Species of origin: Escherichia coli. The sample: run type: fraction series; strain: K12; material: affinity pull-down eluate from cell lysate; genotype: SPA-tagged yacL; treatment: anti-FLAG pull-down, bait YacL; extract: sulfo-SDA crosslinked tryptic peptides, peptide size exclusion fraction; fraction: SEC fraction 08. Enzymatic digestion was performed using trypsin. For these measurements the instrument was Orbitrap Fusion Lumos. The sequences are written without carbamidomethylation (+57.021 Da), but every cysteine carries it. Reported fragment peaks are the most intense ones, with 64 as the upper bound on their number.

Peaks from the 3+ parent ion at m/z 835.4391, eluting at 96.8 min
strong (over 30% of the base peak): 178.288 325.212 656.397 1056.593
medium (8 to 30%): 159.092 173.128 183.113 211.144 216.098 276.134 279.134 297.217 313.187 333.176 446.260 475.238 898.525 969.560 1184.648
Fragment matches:
- internal-PI, 211.144
- internal-QS, 216.098
- b2, 276.134
- internal-AQL, 313.187
- y3, 333.176
- y4, 446.260
- y6, 656.397
- y8, 898.525
- y9, 969.560
- y10, 1056.593
- y11, 1184.648
Peptide matches: {"FQTAFAQLADNLQSALEPILADK": "fairly confident, 90%"}
Molecular formula: C113H178N28O36; Calculated monoisotopic mass: 2503.2959 Da; Intensity explained: 50%; Bonds covered: 8 of 22; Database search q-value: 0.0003; Stretches of unproven order: F1-Q2, T3-L12, L16-E17, P18-I19, A21-K23